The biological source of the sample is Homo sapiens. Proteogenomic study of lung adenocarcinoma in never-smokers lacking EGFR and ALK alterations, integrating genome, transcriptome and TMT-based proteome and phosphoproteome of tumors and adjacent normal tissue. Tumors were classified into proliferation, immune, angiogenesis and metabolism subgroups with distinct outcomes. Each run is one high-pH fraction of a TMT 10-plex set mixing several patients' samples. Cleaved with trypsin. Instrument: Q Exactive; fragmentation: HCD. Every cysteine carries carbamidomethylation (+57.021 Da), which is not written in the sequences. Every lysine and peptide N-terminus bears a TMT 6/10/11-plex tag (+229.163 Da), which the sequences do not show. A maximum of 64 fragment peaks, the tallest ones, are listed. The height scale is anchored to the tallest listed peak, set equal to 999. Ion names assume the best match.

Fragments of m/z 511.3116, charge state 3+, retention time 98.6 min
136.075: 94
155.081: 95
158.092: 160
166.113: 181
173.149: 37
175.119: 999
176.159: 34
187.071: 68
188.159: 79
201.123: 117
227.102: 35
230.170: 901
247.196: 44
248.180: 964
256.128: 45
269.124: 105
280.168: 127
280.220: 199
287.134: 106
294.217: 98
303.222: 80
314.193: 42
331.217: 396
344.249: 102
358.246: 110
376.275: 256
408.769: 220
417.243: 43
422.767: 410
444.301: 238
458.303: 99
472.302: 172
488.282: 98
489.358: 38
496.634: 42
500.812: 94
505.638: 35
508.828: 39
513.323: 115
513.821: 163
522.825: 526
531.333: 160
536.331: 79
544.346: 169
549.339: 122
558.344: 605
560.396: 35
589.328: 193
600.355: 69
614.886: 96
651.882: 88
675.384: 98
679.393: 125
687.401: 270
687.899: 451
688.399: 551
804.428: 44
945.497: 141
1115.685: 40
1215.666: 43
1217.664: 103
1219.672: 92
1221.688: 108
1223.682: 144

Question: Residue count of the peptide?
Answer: 9 residues long.

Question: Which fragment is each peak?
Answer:
* 175.119 = y1
* 417.243 = y3
* 488.282 = y4
* 589.328 = y5
* 688.399 = y6
* 945.497 = y8
* 294.217 = b1^2
* 358.246 = b2^2
* 422.767 = b3^2
* 472.302 = b4^2
* 522.825 = b5^2
* 1115.685 = b6
* 558.344 = b6^2
* 614.886 = b7^2
* 158.092 = y1-17
* 287.134 = y2-17
* 513.821 = b5-18^2
* 549.339 = b6-18^2
* 505.638 = prec-17^3
* 201.123 = int. VT
* 230.170 = tag ion

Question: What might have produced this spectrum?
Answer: KQEVTAIER
Estimated probability: 0.99

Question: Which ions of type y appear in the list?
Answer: y1, y3, y4, y5, y6 and y8.

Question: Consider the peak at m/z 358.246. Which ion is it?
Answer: At m/z 358.246: b2^2, corresponding to the first 2 residues (KQ), charge 2+.

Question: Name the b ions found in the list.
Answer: b1, b2, b3, b4, b5, b6 and b7.